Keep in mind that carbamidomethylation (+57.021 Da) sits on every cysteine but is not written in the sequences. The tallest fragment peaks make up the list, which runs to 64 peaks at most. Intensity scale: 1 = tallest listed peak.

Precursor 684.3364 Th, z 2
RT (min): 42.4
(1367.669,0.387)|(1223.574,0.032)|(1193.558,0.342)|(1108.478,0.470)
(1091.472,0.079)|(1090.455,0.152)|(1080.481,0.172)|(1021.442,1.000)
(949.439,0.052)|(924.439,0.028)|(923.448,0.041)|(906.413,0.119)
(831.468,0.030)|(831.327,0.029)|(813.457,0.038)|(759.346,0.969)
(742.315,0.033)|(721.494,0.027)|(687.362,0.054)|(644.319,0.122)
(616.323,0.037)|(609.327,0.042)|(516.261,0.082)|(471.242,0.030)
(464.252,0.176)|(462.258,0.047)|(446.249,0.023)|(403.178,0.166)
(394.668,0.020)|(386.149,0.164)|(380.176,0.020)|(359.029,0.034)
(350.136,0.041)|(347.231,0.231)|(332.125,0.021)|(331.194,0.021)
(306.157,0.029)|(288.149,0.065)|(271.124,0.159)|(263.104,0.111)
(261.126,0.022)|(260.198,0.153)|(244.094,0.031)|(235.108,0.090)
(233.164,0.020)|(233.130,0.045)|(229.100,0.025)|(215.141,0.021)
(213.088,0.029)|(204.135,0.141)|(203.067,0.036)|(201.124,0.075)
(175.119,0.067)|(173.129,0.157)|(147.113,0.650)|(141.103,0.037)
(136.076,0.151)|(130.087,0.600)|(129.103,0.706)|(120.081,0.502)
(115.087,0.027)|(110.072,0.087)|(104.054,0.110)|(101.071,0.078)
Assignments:
147.113	y1
260.198	y2
347.231	y3
462.258	y4
609.327	y5
288.149	b2
403.178	b3
516.261	b4
644.319	b5
759.346	b6
380.176	b6 2+
906.413	b7
1021.442	b8
1108.478	b9
129.103	y1-H2O
130.087	y1-NH3
271.124	b2-NH3
386.149	b3-NH3
742.315	b6-NH3
1090.455	b9-H2O
616.323	a5
1080.481	a9
1367.669	prec
173.129	int. SL-CO
201.124	int. SL
203.067	int. DS
235.108	int. DF-CO
244.094	int. QD
263.104	int. DF
332.125	int. FDS-H2O
350.136	int. FDS
101.071	imm Q
104.054	imm M
120.081	imm F
Shortlist:
* MRDIQDFDSLK (confidence 50%)
* MRDIQDFDSIK (confidence 50%)
These differ only by I and L, which have the same mass.
Precursor neutral mass: 1366.658 Da

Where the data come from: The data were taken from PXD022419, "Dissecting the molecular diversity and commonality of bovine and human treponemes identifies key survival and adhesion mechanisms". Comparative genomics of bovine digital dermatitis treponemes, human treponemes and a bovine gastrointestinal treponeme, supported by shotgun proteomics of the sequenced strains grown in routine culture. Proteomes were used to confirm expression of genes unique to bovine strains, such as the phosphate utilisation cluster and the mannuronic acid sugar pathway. Sample details: material: cell pellet. Digestion of the proteins employed trypsin. Run on Q Exactive.